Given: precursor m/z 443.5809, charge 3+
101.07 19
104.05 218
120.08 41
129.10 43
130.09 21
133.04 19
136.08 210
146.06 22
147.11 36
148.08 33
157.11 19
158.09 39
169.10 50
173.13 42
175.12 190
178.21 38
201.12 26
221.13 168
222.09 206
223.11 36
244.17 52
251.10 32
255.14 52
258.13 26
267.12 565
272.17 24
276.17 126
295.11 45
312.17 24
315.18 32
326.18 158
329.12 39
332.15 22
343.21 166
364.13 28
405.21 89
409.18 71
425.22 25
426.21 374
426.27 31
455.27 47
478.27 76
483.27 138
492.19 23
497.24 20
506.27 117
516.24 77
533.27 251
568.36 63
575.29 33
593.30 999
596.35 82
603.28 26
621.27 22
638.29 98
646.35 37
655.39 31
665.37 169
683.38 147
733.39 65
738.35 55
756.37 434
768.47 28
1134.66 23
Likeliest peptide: ASRPALSLQETR [0.99]
Theoretical neutral mass: 1327.7208 Da; Error: +0.0 ppm; Share of listed intensity explained: 25%; Bond coverage: 8 of 11; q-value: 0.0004; Residues the ladder does not order: A1-R3, P4-A5
Fragment ions: 175.12 y1, 276.17 y2, 405.21 y3, 533.27 y4, 646.35 y5, 733.39 y6, 315.18 b3, 158.09 b3^2, 483.27 b5, 596.35 b6, 683.38 b7, 157.11 y1-18, 516.24 y4-17, 258.13 y4-18^2, 665.37 b7-18, 455.27 a5, 568.36 a6, 655.39 a7, 101.07 Imm-Q

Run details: Digested with trypsin. The measurements were made on Orbitrap Fusion Lumos.